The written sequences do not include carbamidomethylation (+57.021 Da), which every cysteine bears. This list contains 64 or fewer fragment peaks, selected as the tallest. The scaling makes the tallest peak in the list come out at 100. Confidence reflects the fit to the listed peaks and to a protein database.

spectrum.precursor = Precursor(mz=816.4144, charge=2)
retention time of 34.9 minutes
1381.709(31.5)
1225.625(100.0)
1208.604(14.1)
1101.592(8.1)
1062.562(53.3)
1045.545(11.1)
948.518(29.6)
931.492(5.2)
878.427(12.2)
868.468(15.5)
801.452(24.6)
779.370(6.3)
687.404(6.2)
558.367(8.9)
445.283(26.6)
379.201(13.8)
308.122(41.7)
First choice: SYGVYNFNELGLQK
Confidence in the match: probable
Runners-up: none
Modifications: none
Formula: C75H110N18O23
Calculated mass: 1630.7991 Da
Intensity explained: 86%
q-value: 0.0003
Measured neutral mass: 1630.814 Da
Residues whose order the peaks leave open: S1-Y2, G11-K14
Fragment ions:
b3: 308.122
y4: 445.283
y5: 558.367
y6: 687.404
y7: 801.452
y8-NH3: 931.492
y8: 948.518
y9-NH3: 1045.545
y9: 1062.562
y10-NH3: 1208.604
y10: 1225.625
y12: 1381.709

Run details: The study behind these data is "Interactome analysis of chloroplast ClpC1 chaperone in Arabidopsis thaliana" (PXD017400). Sample origin: Arabidopsis thaliana. Sample conditions: material: rosette leaf, StrepTactin affinity eluate. Protease: trypsin. The mass spectrometer was Q Exactive.